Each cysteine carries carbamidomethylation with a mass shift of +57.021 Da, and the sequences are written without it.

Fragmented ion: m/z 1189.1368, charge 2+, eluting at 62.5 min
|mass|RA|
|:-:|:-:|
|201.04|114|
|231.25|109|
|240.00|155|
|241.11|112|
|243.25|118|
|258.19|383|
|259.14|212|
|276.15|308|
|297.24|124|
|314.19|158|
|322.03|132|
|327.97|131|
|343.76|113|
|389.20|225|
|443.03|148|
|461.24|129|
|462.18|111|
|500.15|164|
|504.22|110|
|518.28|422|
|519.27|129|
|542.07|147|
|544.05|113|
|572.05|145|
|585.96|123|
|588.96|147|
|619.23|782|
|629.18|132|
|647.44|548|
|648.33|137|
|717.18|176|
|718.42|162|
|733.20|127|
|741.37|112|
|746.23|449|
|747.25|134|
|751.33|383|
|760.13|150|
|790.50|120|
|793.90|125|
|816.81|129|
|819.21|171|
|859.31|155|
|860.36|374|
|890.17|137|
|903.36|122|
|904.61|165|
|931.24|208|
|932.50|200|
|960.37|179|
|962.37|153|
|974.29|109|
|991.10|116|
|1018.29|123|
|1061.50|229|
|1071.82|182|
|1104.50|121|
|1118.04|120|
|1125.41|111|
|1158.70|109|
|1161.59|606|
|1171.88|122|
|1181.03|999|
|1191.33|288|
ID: KQGQFQTLSTGLQTLVEEIEK
Estimated probability: 0.99
PTMs: none
Molecular formula: C104H173N27O36
Mass error: +2.3 ppm
Share of listed intensity explained: 39%
Backbone bonds with an ion: 11 of 20
Protein: Coproporphyrinogen III oxidase (cgoX, P32397)
What each peak is:
b2-NH3 240.00
y2 276.15
b3 314.19
y3 389.20
y4-H2O 500.15
y4 518.28
y4 13C 519.27
b5-NH3 572.05
y5-H2O 629.18
y5 647.44
y5 13C 648.33
b6 717.18
y6 746.23
y6 13C 747.25
y7 859.31
a8 903.36
b8 931.24
y8 960.37
b9 1018.29
parent-NH3²⁺ 1181.03

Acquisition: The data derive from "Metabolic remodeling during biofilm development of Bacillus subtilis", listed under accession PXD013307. The sample derives from Bacillus subtilis subsp. subtilis NCIB 3610 = ATCC 6051 = DSM 10. Sample conditions: strain: NCIB 3610; material: pellicle biofilm cells; time: 28 h. The enzyme used for digestion was trypsin. Fragmentation was done with HCD. Fragments were measured at unit resolution, so match them within 0.5 m/z.